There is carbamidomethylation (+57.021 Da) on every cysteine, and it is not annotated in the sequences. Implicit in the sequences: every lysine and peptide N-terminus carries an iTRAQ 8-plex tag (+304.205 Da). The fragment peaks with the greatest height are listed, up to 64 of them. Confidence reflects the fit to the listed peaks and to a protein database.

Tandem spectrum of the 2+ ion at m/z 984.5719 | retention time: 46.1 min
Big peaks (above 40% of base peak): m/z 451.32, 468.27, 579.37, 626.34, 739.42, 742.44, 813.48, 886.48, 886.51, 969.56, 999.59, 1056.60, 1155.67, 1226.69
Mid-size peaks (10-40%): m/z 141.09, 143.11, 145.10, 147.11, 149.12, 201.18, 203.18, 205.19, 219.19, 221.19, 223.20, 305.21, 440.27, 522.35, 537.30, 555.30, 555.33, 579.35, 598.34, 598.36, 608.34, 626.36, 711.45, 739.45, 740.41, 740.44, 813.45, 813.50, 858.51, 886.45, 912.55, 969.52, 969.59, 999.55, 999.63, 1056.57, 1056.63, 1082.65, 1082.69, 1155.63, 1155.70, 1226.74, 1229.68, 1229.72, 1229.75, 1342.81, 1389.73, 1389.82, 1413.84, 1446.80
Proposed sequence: YSALFLGVAYGAK
Estimated probability: 99%
Competing matches: nothing close
PTMs: only the fixed ones | Chemical formula: C80[13C]14H146N20[15N]2O23 | Monoisotopic mass: 1967.1342 Da | Share of listed intensity explained: 57% | Bond coverage: 12 of 12 | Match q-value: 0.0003 | Taxon: Felis catus | Precursor neutral mass: 1967.129 Da | Stretches of unproven order: none
Peak labels: {"cleaved tag": 305.21, "y1+": 451.32, "b1+": 468.27, "y2+": 522.35, "b2-H2O+": 537.30, "b2+": 555.30, "y3+": 579.37, "a3+": 598.36, "b3-H2O+": 608.34, "b3+": 626.34, "b4+": 739.42, "y4+": 742.44, "y5+": 813.48, "b5+": 886.48, "y6+": 912.55, "y7+": 969.56, "b6+": 999.59, "b7+": 1056.60, "y8+": 1082.65, "b8+": 1155.67, "b9+": 1226.69, "y9+": 1229.72, "y10+": 1342.81, "y11+": 1413.84, "b11+": 1446.80}

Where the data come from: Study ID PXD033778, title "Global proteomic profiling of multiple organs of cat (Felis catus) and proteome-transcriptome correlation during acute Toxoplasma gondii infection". This one is from Felis catus. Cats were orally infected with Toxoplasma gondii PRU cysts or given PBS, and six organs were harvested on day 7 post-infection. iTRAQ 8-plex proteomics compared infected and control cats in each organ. Conditions of this sample: time: 7 days post-infection. The digesting enzyme was trypsin. Mass spectrometer: TripleTOF 5600.